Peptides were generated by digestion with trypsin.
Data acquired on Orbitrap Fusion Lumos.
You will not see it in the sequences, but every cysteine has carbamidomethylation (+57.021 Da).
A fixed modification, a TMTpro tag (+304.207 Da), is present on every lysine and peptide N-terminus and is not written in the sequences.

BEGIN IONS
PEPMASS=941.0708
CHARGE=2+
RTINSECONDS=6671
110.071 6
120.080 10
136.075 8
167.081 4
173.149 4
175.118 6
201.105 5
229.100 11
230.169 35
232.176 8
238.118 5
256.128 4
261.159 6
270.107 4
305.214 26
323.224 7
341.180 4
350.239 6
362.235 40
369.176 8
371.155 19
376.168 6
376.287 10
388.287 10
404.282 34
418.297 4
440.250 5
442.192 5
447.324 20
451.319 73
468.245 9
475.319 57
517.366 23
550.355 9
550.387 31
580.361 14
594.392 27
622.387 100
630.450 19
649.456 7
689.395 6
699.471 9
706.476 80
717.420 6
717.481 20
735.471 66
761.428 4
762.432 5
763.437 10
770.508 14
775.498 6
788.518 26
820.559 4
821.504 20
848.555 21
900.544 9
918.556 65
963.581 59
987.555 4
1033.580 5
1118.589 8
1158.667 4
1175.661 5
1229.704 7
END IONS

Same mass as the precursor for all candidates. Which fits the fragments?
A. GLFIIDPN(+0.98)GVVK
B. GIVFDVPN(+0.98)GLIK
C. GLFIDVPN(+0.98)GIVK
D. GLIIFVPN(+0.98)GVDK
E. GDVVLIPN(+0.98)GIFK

A, i.e. GLFIIDPN(+0.98)GVVK. Totals of matched b and y ions: 14 for A, 3 for B, 6 for C, 5 for D and 2 for E.

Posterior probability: 99%
Peaks accounted for: immonium F (120.08), internal-LF (261.16), internal-PN(+0.98)G (270.11), whole tag (305.21), b1 (362.24), internal-PN(+0.98)GV (369.18), a2 (447.32), y1 (451.32), internal-PN(+0.98)GVV (468.25), b2 (475.32), y2 (550.39), a3 (594.39), b3 (622.39), y3 (649.46), y4 (706.48), b4 (735.47), a5 (820.56), y5 (821.50), b5 (848.56), y6 (918.56), b6 (963.58), y7 (1033.58), b8 (1175.66)